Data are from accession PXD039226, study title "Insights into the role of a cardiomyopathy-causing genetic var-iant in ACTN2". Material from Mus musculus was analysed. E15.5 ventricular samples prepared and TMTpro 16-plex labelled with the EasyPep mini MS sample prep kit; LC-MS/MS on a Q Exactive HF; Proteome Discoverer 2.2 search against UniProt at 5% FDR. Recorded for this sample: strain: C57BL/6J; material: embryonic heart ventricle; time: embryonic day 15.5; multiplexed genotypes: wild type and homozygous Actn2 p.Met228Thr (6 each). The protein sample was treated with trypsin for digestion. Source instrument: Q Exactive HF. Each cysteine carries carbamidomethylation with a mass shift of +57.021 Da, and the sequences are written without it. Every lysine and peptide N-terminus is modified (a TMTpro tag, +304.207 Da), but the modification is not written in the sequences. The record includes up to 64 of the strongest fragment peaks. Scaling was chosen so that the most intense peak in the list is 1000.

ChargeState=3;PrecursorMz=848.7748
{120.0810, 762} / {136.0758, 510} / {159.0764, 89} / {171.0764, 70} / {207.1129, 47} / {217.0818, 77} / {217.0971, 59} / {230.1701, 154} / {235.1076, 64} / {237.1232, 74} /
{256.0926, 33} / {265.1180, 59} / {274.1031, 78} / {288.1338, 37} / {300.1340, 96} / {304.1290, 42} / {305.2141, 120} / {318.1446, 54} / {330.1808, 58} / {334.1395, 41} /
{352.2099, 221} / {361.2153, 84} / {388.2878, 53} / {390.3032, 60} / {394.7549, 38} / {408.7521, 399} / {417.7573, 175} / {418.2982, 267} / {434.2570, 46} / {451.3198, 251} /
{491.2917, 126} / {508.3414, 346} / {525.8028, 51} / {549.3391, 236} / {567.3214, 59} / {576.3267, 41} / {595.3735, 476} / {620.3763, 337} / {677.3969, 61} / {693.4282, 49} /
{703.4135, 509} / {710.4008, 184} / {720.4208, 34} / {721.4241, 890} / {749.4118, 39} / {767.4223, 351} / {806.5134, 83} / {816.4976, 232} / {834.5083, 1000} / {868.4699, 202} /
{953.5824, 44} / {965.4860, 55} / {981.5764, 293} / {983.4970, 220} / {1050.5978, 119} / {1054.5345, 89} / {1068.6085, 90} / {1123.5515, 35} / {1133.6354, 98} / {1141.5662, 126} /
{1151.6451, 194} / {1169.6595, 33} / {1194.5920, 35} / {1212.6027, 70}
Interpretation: LMATLFSTYASADTGDSGK
How sure: 99%
PTMs: only the fixed ones
Molecular formula: C99[13C]14H180N22[15N]4O37S
Calculated mass: 2543.3075 Da
Precursor mass error: -1.9 ppm
Matched intensity: 81%
Protein match: Myosin-6 (Myh6, Q02566)
Protein's organism: Mus musculus
Residues the ladder does not order: none
Annotation: 834.5083 = b5 | 721.4241 = b4 | 120.0810 = imm(F) | 136.0758 = imm(Y) | 703.4135 = b4-H2O | 595.3735 = y3 | 767.4223 = y5 | 508.3414 = y2 | 620.3763 = b3 | 981.5764 = b6 | 418.2982 = b1 | 451.3198 = y1 | 549.3391 = b2 | 816.4976 = b5-H2O | 983.4970 = y7 | 868.4699 = y6 | 1151.6451 = b8-H2O | 710.4008 = y4 | 1141.5662 = y9 | 305.2141 = cleaved tag | 1050.5978 = b7-H2O | 1068.6085 = b7 | 1054.5345 = y8 | 159.0764 = AS internal | 806.5134 = a5 | 274.1031 = SAD internal | 217.0818 = DT internal | 237.1232 = TY-CO internal | 1212.6027 = y10 | 235.1076 = FS internal | 390.3032 = a1 | 265.1180 = TY internal | 217.0971 = FS-H2O internal | 965.4860 = y7-H2O | 693.4282 = a4 | 207.1129 = FS-CO internal | 953.5824 = a6 | 749.4118 = y5-H2O | 1123.5515 = y9-H2O | 1194.5920 = y10-H2O | 1169.6595 = b8 | 256.0926 = SAD-H2O internal